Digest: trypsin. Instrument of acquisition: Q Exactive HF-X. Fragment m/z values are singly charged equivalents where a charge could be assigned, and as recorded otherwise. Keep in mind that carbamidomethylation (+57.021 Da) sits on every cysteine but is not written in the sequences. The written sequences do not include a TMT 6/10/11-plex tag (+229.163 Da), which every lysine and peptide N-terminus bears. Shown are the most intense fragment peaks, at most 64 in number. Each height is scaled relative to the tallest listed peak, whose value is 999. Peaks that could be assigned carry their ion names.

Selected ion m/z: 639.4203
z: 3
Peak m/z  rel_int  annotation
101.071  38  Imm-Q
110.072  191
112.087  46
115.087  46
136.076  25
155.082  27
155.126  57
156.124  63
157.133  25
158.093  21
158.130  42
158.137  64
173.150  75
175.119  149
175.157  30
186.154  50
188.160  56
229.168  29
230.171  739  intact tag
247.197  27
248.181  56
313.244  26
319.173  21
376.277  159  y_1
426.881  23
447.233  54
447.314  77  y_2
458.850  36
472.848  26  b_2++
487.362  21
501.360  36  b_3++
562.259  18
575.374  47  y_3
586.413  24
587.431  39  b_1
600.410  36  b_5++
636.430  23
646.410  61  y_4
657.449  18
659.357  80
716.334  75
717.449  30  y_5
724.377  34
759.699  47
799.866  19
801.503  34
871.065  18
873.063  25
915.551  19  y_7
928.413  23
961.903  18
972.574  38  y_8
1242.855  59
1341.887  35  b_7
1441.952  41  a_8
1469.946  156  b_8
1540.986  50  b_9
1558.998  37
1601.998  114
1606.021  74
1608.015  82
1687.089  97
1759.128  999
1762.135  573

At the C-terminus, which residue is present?
Lysine, written K.

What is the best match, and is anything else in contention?
KKGPTAAQAK (almost certain)